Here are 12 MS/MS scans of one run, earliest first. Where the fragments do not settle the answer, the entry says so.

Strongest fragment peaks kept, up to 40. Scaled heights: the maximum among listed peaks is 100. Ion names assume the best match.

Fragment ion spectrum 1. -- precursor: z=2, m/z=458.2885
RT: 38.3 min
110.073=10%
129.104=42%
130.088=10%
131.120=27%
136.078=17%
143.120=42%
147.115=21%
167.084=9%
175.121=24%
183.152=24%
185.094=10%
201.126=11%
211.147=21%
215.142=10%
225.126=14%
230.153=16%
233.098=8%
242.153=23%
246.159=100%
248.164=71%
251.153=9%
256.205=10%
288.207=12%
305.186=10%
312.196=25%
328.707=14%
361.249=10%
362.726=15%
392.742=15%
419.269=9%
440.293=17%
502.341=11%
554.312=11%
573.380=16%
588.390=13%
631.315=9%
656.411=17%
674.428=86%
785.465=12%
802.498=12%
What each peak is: 175.12: y1 | 288.21: y2 | 502.34: y4 | 573.38: y5 | 674.43: y6 | 242.15: b2 | 656.41: y6-18 | 785.47: y7-17 | 392.74: y7-18^2 | 225.13: b2-17
Candidate sequences: {"IQTATLIR": 0.90}

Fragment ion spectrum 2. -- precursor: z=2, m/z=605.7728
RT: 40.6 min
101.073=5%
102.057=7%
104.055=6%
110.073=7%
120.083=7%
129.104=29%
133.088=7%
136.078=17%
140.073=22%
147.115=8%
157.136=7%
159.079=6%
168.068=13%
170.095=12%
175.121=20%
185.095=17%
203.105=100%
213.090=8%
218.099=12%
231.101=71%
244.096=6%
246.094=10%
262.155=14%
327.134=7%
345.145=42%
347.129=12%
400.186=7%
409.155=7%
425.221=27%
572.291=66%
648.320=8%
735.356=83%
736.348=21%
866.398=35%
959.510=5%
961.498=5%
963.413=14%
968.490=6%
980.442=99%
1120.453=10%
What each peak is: 175.12: y1 | 262.16: y2 | 425.22: y3 | 572.29: y4 | 735.36: y5 | 866.40: y6 | 980.44: y7 | 231.10: b2 | 345.15: b3 | 963.41: y7-17 | 213.09: b2-18 | 327.13: b3-18 | 203.11: a2 | 218.10: internal NM-28 | 244.10: internal EN | 246.09: internal NM | 102.06: imm(E) | 104.06: imm(M) | 120.08: imm(F) | 136.08: imm(Y)
Candidate sequences: {"TENMYFYSR": 0.99}

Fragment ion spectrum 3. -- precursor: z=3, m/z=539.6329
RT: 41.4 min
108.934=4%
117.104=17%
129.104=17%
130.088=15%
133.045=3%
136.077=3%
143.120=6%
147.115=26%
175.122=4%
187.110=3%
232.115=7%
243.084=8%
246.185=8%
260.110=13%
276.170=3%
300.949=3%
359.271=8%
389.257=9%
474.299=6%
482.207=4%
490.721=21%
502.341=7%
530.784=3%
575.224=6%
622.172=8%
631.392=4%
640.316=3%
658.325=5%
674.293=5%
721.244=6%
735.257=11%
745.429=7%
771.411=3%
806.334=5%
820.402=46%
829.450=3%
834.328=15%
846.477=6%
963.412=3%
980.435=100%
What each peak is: 175.12: y1 | 276.17: y2 | 389.26: y3 | 502.34: y4 | 631.39: y5 | 745.43: y6 | 846.48: y7 | 658.33: b6 | 771.41: b7 | 829.45: y7-17 | 640.32: b6-18
Candidate sequences: {"KENQASITNELITR": 0.90}

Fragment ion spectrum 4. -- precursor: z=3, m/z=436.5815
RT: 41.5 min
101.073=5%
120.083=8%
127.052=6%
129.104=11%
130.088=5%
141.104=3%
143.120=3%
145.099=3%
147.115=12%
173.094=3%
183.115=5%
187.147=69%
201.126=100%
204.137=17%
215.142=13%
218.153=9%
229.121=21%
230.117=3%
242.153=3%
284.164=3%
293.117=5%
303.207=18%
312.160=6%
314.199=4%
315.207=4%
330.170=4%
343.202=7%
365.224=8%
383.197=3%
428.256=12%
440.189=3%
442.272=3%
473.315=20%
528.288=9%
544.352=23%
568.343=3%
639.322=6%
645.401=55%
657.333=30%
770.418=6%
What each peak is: 147.12: y1 | 303.21: y5^2 | 568.34: y9^2 | 130.09: y1-17 | 120.08: imm(F)
Candidate sequences: {"GDNYRPVIFVK": 0.90}

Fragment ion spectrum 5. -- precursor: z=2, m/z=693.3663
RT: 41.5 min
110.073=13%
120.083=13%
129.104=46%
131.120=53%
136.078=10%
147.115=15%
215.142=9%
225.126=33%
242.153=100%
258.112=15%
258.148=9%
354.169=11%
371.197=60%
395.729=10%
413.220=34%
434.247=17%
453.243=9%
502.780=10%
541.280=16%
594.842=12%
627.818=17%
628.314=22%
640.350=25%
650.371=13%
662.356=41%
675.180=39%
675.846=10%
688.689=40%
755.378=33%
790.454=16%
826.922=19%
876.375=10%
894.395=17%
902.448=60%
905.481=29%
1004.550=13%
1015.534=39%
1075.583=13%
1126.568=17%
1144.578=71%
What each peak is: 147.12: y1 | 413.22: y3 | 541.28: y4 | 640.35: y5 | 755.38: y6 | 902.45: y7 | 1015.53: y8 | 1144.58: y9 | 242.15: b2 | 371.20: b3 | 129.10: y1-18 | 258.15: y2-18 | 1126.57: y9-18 | 627.82: y10-18^2 | 628.31: y10-17^2 | 225.13: b2-17 | 354.17: b3-17 | 258.11: internal QE | 110.07: imm(H) | 120.08: imm(F)
Candidate sequences: {"LQELFDVQHEK": 0.99}

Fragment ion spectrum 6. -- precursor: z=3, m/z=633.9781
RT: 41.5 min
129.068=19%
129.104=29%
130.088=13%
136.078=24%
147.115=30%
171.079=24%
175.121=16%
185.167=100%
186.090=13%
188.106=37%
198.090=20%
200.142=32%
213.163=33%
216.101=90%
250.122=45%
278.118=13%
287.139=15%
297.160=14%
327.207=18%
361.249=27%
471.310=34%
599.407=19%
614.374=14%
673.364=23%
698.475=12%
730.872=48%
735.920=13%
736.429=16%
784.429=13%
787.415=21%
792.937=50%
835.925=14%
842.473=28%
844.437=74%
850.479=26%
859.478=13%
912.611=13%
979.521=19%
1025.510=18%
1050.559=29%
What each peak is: 147.12: y1 | 1025.51: y8 | 278.12: b2 | 130.09: y1-17 | 250.12: a2 | 136.08: imm(Y)
Candidate sequences: {"NYGQAQNVEVEFDMKK": 0.60}

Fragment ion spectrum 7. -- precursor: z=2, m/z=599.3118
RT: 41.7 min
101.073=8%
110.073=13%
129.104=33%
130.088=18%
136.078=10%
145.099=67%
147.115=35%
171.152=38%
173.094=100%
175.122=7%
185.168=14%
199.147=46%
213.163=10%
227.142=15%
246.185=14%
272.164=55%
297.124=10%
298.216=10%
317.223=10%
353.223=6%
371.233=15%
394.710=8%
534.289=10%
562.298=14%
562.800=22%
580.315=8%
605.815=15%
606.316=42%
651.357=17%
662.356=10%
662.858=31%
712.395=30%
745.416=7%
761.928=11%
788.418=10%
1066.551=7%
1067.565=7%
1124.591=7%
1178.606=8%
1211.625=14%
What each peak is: 175.12: y1 | 580.32: y4 | 651.36: y5 | 788.42: y6 | 394.71: y6^2 | 297.12: b3 | 101.07: imm(Q) | 110.07: imm(H) | 136.08: imm(Y)
Candidate sequences: {"[Gln->pyro-Glu]-QANLHALYER": 0.90}

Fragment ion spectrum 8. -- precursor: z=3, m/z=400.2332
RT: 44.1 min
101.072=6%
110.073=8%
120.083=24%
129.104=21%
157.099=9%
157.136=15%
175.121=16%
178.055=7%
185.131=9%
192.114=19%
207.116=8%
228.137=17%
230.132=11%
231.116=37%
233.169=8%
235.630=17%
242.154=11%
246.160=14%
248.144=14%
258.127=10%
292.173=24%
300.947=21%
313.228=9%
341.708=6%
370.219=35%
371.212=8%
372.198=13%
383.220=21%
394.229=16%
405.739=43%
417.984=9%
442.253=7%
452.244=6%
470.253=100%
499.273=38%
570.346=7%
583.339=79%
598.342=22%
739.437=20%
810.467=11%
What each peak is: 175.12: y1 | 246.16: y2 | 383.22: y3 | 192.11: y3^2 | 470.25: y4 | 235.63: y4^2 | 583.34: y5 | 292.17: y5^2 | 341.71: y6^2 | 739.44: y7 | 370.22: y7^2 | 810.47: y8 | 405.74: y8^2 | 452.24: y4-18 | 258.13: b2-18 | 371.21: b3-18 | 372.20: b3-17 | 442.25: b4-18 | 499.27: b5-18 | 598.34: b6-18 | 101.07: a1 | 248.14: a2 | 394.23: precursor-18^3 | 129.10: internal GV-28 | 157.10: internal GV | 157.14: internal LA-28 | 185.13: internal LA | 228.14: internal AGV | 242.15: internal LAG | 110.07: imm(H) | 120.08: imm(F)
Candidate sequences: {"QFLAGVLSHAR": 0.99}

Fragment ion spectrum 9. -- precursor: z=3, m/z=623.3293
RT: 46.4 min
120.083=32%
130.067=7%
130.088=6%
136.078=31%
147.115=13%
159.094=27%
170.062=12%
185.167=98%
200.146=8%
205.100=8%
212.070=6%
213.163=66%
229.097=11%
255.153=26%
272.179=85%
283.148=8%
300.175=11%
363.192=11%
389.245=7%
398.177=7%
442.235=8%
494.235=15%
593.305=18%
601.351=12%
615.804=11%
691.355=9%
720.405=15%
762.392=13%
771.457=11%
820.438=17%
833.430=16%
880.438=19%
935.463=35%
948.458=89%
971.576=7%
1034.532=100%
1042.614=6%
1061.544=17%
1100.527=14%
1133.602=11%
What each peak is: 601.35: y5 | 771.46: y7 | 971.58: y9 | 1042.61: y10 | 820.44: y15^2 | 229.10: b2 | 212.07: b2-17
Candidate sequences: {"NNMTDIHASIGLAQINR": 0.90}
Another precursor seems to contribute: IVVDNIVMSEK (2+), giving 147.12: y1 | 213.16: b2 | 363.19: y3 | 494.24: y4 | 593.31: y5 | 935.46: y8 | 1034.53: y9 | 1133.60: y10

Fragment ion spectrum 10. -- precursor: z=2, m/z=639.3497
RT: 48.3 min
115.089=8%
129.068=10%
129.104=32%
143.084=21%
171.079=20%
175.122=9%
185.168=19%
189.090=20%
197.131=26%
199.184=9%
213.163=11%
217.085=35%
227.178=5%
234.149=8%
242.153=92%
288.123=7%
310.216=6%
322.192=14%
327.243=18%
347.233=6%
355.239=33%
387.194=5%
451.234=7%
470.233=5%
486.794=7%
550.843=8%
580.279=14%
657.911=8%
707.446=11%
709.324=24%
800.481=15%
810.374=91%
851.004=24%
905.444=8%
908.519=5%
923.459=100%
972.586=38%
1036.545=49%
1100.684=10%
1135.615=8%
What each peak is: 175.12: y1 | 322.19: y2 | 451.23: y3 | 580.28: y4 | 709.32: y5 | 810.37: y6 | 923.46: y7 | 1036.55: y8 | 1135.62: y9 | 143.08: b2 | 242.15: b3 | 355.24: b4 | 905.44: y7-18 | 115.09: a2 | 327.24: a4 | 185.17: internal VI-28 | 199.18: internal IL-28 | 213.16: internal VI | 227.18: internal IL
Candidate sequences: {"AAVILTEEEFR": 0.99}

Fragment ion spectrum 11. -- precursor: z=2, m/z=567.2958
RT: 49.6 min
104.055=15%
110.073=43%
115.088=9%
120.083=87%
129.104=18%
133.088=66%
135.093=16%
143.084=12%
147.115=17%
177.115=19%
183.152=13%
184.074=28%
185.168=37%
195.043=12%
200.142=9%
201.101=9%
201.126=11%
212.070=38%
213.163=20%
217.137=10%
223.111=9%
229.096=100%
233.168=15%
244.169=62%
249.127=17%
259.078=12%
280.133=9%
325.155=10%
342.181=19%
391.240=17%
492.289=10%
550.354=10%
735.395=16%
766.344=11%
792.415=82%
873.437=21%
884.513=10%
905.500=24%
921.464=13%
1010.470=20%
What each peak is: 147.12: y1 | 244.17: y2 | 391.24: y3 | 492.29: y4 | 735.40: y6 | 792.42: y7 | 905.50: y8 | 229.10: b2 | 342.18: b3 | 129.10: y1-18 | 212.07: b2-17 | 325.16: b3-17 | 201.10: a2 | 249.13: internal TF | 120.08: imm(F)
Candidate sequences: {"NNIGGWTFPK": 0.90}

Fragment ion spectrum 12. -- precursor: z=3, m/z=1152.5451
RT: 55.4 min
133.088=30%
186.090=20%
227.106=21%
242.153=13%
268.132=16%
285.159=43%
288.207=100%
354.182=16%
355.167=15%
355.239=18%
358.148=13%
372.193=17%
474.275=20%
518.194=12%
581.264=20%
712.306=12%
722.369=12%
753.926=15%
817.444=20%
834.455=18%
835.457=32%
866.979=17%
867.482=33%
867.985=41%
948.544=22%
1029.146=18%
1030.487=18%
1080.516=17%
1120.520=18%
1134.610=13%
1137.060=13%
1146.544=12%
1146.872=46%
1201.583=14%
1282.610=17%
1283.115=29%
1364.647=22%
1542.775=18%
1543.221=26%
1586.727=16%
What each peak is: 288.21: y2 | 474.28: y4 | 1080.52: y19^2 | 1137.06: y20^2 | 1282.61: y22^2 | 186.09: b2 | 285.16: b3 | 372.19: b4 | 1030.49: y9-18 | 268.13: b3-17 | 354.18: b4-18 | 355.17: b4-17 | 581.26: b6-17 | 712.31: b7-17 | 1146.54: precursor-18^3 | 1146.87: precursor-17^3 | 227.11: internal PE | 242.15: internal QL | 358.15: internal PEM | 1283.12: y22^2+i
Candidate sequences: {"QGVSPEMYYQLTGTTEEDLHKQMEADADIR": 0.90}

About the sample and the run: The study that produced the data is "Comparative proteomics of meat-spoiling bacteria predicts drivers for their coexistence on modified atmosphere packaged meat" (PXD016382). Recorded for this sample: material: bacterial cells; medium: meat simulation medium; time: exponential growth phase. The protein sample was treated with trypsin for digestion. Instrument: Q Exactive HF-X, HCD.